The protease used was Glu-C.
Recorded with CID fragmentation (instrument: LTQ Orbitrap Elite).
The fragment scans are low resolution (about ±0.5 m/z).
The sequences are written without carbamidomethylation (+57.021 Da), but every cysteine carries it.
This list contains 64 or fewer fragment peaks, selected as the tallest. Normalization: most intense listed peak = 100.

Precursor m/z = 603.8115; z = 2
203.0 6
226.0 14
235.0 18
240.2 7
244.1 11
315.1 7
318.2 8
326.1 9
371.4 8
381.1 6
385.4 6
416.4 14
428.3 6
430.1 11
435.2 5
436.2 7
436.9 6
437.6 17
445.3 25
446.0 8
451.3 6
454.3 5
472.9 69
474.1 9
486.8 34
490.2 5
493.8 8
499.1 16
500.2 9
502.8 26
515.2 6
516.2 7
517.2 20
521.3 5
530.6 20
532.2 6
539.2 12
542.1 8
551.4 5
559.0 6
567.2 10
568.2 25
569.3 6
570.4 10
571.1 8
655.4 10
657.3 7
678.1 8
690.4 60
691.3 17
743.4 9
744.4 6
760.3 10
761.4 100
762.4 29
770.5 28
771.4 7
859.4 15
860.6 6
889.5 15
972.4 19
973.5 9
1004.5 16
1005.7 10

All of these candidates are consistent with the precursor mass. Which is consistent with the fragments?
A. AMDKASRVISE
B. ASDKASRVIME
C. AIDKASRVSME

AMDKASRVISE, listed as A.

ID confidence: 0.99
Annotated peaks: b2 (203.0), y2 (235.0), b3 (318.2), b4-H2O (428.3), y8-H2O++ (436.2), y8++ (445.3), b9++ (486.8), y9-H2O++ (493.8), y9++ (502.8), b5 (517.2), y10++ (568.2), y6 (690.4), y6 13C (691.3), b7-NH3 or y7-H2O (743.4), b7 (760.3), y7 (761.4), y7 13C (762.4), b8 (859.4), b8 13C (860.6), y8 (889.5), b9 (972.4), b9 13C (973.5), y9 (1004.5), y9 13C (1005.7)